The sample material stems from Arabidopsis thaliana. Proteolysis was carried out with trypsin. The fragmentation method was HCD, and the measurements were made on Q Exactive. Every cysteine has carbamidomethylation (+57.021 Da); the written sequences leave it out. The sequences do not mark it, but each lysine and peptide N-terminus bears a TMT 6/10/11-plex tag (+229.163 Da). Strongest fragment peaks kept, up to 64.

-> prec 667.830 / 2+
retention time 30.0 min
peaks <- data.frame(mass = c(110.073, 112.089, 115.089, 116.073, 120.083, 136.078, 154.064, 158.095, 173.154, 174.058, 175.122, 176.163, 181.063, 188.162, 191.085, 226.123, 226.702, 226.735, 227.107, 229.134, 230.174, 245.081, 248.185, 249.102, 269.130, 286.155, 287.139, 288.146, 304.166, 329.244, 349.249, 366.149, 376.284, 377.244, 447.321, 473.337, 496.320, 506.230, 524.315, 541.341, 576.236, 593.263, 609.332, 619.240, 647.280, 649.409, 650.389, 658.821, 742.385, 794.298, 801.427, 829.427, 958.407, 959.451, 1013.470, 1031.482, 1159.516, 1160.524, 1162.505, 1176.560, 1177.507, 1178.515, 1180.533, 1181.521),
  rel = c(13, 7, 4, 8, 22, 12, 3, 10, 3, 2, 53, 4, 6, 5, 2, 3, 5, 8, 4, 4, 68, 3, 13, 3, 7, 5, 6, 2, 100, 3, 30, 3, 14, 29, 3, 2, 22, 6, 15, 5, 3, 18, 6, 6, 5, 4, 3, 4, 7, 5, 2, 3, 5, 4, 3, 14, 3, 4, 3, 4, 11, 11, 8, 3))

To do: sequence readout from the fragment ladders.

Converting the precursor at m/z 667.830 (2+) to neutral mass gives 1333.645 Da.

y series, C-terminal residue first, counted from water plus a proton (19.018):
y1 175.122: +156.104 = R
y2 304.166: +129.044 = E
y4 506.230: +202.064 = tentatively A + M, or D + S, order unknown
y5 593.263: +87.033 = S
y 958.407: +365.144 = residues left unassigned
Last y ion to whole peptide (MH+): 376.25 = F with the terminal +229.16

Beginning at a proton (1.007), read the b ions from the N-terminus:
b1 377.244: +376.237 = F with the terminal +229.16
b2 524.315: +147.071 = F
b 742.385: +218.070 = tentatively A + M(+15.99), or M + S, order unknown
b 829.427: +87.042 = S
b 1031.482: +202.055 = tentatively D + S, order unknown
b 1160.524: +129.042 = E
End of the b ladder to MH+ - H2O: 156.12 = R

Putting the steps together: FF<gap 218.070>S<gap 202.055>ER. This is not a full sequence.

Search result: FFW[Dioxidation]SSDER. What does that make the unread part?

218.070 = W[Dioxidation] (calculated 218.069)
202.055 = SD (calculated 202.059)
The whole peptide comes to 1333.614 Da, against 1333.645 measured.

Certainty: probable, 90%
Assignments: 112.089 imm. R-NH3, 120.083 imm. F, 158.095 y(1)-NH3, 175.122 y(1), 230.174 tag ion, 245.081 internal-DE, 286.155 y(2)-H2O, 287.139 y(2)-NH3, 288.146 y(2)-NH3 13C, 304.166 y(2), 349.249 a(1), 366.149 internal-FW[Dioxidation], 377.244 b(1), 496.320 a(2), 506.230 y(4), 524.315 b(2), 576.236 y(5)-NH3, 593.263 y(5), 658.821 parent-H2O++, 742.385 b(3), 801.427 a(4), 829.427 b(4), 958.407 y(7), 1013.470 b(6)-H2O, 1031.482 b(6), 1160.524 b(7)